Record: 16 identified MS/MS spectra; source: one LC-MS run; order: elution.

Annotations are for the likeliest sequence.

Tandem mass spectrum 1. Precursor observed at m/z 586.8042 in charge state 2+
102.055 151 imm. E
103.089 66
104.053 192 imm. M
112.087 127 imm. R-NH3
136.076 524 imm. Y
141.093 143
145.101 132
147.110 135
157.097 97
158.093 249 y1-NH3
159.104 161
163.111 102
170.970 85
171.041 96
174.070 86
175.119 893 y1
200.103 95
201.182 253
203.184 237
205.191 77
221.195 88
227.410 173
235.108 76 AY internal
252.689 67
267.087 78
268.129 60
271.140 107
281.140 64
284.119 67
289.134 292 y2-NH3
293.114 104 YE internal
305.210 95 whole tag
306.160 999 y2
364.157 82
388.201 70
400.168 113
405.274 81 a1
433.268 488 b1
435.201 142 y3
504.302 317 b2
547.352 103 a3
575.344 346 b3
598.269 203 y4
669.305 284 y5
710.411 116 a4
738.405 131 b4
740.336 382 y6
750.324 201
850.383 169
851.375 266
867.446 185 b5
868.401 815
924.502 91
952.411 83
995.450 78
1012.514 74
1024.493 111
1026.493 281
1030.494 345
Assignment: (+304.21)-QAAYEMR (confident)
Precursor mass error: -2.0 ppm

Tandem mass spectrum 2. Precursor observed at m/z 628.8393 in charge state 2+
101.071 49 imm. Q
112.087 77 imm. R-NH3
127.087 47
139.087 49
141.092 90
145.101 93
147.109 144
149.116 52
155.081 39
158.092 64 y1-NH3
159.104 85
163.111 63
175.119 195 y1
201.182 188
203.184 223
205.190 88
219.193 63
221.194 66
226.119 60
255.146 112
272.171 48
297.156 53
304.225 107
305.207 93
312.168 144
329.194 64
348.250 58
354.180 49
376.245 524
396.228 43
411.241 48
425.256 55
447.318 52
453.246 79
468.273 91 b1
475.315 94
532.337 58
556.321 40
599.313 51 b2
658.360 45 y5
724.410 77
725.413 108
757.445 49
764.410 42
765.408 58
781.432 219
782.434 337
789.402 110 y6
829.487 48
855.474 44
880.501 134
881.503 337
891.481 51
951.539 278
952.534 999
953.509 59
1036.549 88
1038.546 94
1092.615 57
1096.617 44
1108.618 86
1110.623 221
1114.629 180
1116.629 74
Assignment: (+304.21)-YMQQNIR (probable)
Precursor mass error: -0.8 ppm

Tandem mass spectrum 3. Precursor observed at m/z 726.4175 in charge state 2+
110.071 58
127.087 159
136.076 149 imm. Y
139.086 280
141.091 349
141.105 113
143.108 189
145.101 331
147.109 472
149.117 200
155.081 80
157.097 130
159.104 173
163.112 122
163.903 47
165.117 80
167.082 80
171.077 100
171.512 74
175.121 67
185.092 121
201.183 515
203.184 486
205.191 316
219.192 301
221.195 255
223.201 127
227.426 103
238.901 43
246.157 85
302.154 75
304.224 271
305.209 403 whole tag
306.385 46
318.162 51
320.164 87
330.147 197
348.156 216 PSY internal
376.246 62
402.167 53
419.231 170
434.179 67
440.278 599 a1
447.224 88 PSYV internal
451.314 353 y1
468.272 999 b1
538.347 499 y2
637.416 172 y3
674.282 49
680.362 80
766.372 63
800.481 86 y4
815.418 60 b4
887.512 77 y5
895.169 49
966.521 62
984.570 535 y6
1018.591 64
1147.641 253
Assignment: (+304.21)-YPSYVSK(+304.21) (confident)
Precursor mass error: -5.3 ppm

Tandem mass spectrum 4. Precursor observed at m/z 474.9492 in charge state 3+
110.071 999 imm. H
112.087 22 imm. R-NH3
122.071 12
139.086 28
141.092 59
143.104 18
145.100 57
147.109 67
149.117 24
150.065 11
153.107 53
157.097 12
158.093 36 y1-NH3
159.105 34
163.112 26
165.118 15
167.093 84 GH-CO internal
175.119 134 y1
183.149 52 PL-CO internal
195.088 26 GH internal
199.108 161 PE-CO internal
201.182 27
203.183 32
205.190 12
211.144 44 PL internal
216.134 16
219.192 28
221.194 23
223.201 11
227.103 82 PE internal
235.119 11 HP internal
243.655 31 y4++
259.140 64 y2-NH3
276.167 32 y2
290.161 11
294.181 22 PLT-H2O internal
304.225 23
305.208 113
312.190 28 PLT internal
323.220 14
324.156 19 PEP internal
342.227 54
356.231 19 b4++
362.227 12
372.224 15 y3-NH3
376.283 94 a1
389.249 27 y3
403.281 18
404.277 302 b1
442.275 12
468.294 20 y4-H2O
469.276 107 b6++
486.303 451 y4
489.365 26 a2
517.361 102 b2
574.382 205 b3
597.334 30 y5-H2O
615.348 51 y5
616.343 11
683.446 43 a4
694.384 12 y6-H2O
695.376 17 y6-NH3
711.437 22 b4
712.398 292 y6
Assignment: (+304.21)-VLGHPEPLTR (confident)
Precursor mass error: -2.8 ppm

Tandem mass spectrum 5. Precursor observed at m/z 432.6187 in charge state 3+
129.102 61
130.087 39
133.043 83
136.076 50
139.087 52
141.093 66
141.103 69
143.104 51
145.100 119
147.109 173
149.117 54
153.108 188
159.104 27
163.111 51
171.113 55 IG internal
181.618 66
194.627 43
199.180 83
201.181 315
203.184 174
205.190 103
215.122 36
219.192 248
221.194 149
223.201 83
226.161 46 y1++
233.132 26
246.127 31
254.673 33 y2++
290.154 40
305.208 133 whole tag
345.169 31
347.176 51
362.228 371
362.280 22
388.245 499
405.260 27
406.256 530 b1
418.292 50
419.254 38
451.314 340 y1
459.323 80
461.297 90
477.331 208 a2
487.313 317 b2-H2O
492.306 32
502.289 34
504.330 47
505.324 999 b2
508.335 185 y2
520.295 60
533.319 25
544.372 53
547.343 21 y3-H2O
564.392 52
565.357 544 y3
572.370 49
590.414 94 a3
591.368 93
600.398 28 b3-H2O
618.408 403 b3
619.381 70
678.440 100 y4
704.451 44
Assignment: (+304.21)-TVIIGGK(+304.21) (confident)
Precursor mass error: -7.0 ppm

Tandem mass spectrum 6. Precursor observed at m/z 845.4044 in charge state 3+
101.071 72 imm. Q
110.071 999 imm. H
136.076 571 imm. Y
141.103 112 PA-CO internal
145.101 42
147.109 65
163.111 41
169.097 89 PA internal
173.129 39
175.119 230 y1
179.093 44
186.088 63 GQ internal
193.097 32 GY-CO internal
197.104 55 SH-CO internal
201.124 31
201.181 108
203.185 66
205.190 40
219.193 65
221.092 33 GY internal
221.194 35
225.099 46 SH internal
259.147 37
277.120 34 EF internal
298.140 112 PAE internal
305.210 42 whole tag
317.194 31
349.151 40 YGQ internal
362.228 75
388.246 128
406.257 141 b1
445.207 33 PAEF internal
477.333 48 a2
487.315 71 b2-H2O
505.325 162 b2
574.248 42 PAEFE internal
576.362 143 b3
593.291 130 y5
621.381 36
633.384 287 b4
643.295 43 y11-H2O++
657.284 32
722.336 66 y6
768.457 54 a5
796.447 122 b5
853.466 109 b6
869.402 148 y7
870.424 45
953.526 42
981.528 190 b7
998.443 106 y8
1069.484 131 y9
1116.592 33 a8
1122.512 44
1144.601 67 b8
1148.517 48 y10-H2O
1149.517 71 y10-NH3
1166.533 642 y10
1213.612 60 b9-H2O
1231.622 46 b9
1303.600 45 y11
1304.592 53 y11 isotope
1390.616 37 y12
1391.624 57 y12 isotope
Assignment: (+304.21)-TVAGYGQYSHPAEFETTSER (confident)
Precursor mass error: -4.5 ppm

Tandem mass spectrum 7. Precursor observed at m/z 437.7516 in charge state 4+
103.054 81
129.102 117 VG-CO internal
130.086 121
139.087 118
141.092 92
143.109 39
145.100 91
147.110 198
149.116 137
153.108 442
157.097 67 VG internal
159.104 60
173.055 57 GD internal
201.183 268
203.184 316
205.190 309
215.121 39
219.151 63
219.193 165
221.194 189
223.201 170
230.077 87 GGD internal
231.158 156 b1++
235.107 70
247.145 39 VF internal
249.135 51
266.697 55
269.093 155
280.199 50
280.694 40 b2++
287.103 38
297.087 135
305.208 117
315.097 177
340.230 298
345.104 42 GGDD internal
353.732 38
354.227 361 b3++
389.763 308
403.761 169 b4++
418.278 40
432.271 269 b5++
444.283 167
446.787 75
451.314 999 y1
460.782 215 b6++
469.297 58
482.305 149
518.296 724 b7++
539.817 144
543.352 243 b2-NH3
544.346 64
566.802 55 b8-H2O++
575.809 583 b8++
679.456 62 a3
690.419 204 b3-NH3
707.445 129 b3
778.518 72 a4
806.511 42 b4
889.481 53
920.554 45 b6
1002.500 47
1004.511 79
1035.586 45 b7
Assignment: (+304.21)-RVFVGGDDFK(+304.21) (confident)
Precursor mass error: -6.0 ppm

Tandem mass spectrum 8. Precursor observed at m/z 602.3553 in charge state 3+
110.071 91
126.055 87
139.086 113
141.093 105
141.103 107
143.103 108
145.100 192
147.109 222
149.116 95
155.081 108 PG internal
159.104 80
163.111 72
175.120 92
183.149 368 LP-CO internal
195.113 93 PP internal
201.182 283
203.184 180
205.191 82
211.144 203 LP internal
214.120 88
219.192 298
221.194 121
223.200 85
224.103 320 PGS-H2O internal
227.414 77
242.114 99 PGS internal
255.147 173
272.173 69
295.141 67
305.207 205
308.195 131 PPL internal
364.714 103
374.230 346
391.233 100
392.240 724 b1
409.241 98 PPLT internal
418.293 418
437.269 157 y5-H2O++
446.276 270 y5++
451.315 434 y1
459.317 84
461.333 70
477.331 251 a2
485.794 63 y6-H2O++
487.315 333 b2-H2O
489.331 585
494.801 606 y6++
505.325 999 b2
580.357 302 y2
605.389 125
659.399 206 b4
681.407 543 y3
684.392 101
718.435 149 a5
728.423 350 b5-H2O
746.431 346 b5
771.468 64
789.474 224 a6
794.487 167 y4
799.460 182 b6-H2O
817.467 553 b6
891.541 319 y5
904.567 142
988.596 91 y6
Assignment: (+304.21)-SLPGSAPPLTEK(+304.21) (confident)
Precursor mass error: -6.4 ppm

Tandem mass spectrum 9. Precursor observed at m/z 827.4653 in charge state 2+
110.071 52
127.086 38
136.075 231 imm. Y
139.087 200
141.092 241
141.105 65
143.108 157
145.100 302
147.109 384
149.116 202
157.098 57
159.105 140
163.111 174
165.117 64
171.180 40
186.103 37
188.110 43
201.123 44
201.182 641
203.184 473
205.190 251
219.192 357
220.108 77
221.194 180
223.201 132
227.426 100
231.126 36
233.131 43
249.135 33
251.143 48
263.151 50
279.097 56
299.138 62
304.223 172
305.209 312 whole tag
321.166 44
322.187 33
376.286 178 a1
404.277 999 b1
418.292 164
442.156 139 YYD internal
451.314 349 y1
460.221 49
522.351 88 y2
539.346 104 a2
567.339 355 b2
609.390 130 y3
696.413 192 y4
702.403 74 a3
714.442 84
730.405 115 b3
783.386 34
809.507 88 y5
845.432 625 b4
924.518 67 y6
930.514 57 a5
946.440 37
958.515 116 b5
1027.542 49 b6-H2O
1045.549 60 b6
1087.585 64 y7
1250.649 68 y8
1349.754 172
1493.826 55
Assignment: (+304.21)-VYYDISSAK(+304.21) (confident)
Precursor mass error: -4.5 ppm

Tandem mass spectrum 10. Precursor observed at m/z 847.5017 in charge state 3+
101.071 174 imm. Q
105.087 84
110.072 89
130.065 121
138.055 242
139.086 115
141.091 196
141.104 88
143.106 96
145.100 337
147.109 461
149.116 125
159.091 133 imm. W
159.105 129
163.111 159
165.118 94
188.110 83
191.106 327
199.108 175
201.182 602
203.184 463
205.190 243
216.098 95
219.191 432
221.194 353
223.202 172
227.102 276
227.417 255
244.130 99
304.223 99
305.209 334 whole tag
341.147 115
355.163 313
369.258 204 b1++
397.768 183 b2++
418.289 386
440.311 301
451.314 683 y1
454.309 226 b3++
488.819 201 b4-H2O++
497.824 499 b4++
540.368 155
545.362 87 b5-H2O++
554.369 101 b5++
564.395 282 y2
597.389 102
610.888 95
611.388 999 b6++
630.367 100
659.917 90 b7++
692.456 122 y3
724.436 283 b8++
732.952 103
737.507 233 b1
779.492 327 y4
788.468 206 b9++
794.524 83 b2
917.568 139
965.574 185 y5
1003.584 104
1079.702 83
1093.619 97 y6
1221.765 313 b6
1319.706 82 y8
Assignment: (+304.21)-K(+304.21)GISLNPEQWSQLK(+304.21) (confident)
Precursor mass error: -2.3 ppm

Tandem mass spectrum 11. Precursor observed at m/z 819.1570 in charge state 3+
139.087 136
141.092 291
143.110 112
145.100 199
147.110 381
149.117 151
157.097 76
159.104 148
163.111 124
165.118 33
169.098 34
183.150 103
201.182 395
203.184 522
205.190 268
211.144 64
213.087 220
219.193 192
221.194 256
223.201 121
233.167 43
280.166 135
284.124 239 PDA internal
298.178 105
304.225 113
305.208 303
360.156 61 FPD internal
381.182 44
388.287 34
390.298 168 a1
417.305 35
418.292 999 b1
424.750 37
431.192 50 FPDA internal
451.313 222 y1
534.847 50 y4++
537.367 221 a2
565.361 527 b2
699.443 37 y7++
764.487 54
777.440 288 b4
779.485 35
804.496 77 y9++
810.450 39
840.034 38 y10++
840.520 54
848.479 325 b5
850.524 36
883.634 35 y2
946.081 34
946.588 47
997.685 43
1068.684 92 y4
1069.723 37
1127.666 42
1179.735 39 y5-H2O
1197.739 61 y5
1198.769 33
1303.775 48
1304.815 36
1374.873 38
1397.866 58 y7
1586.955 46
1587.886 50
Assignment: (+304.21)-LFPDAPLSLEANK(+304.21)K(+304.21) (confident)
Precursor mass error: -5.0 ppm

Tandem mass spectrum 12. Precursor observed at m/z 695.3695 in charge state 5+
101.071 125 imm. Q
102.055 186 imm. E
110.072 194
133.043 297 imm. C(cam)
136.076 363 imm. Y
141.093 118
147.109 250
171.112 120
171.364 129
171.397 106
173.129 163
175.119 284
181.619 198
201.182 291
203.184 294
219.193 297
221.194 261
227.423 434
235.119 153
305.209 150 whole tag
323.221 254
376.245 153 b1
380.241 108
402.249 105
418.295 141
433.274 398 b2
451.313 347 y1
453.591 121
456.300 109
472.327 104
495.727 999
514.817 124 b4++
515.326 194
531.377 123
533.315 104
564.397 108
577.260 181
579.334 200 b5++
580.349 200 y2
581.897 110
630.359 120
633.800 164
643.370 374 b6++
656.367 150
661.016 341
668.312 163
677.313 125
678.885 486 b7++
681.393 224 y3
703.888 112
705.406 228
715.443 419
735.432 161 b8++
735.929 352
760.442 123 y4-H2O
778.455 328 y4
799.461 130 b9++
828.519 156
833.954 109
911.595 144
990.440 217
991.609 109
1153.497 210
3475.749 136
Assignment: (+304.21)-AGK(+304.21)YEQAIQC(+57.02)YTEAISLC(+57.02)PTEK(+304.21) (probable)
Precursor mass error: -1.0 ppm

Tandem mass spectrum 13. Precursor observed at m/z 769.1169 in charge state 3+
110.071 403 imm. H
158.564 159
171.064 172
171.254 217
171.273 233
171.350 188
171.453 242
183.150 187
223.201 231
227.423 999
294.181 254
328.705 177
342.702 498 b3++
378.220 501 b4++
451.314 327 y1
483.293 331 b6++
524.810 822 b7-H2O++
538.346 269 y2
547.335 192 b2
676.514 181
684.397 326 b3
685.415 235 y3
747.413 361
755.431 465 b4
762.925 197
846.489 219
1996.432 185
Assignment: (+304.21)-ELHAPLTVVADGLFSK(+304.21) (probable)
Precursor mass error: -0.6 ppm

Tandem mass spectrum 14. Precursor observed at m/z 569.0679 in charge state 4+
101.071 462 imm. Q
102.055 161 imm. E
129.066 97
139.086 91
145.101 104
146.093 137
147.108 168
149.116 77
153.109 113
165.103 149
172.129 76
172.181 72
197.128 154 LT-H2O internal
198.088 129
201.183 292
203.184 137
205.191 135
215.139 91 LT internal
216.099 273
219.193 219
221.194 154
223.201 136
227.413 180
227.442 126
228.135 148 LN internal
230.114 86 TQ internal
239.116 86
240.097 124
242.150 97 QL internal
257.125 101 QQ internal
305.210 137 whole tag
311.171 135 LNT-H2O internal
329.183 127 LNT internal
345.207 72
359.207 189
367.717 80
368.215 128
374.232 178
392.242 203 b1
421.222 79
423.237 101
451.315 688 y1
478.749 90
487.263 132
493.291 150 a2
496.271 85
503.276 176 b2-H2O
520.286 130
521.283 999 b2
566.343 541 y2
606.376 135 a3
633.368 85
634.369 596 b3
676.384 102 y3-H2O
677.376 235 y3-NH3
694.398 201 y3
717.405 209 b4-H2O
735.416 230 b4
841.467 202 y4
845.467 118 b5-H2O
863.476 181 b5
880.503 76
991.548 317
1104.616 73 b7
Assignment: (+304.21)-SELTQQLNTLFQDK(+304.21) (confident)
Precursor mass error: -4.4 ppm

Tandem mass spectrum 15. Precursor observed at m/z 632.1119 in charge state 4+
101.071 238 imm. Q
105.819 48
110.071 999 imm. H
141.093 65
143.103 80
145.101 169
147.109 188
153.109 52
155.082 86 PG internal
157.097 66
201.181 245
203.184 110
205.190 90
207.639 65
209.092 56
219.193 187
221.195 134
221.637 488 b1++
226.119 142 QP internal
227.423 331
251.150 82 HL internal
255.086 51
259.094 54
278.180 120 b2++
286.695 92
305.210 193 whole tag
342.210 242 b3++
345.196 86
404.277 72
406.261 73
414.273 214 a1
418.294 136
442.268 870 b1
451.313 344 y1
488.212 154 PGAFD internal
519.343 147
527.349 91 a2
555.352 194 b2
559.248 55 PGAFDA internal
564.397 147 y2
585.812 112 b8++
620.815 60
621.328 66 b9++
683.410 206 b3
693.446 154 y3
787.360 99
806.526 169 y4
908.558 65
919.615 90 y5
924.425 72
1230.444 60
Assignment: (+304.21)-HIQPGAFDALDHLLELK(+304.21) (confident)
Precursor mass error: -3.1 ppm

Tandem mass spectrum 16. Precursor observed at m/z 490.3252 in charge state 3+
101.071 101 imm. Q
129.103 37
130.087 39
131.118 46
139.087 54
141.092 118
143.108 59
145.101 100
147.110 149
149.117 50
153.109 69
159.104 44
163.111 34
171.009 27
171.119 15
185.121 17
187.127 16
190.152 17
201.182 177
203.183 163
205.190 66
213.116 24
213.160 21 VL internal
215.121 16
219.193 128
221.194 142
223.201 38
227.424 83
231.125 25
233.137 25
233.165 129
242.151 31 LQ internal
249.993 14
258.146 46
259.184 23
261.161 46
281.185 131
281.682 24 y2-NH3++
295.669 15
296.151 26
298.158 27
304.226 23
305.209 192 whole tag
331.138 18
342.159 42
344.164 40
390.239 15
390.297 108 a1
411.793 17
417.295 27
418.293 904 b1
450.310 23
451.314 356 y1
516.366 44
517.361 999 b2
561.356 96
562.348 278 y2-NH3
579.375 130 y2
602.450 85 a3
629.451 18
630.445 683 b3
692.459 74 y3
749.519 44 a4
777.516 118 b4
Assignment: (+304.21)-IVLFLQK(+304.21) (confident)
Precursor mass error: -6.8 ppm

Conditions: The origin of the sample is Capra hircus. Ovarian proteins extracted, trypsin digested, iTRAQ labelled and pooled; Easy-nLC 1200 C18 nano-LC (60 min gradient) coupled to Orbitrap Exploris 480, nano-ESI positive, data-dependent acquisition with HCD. Sample details: strain: Anhui white goat; material: ovary; itraq mix: prepubertal and pubertal ovaries. The protease here was trypsin.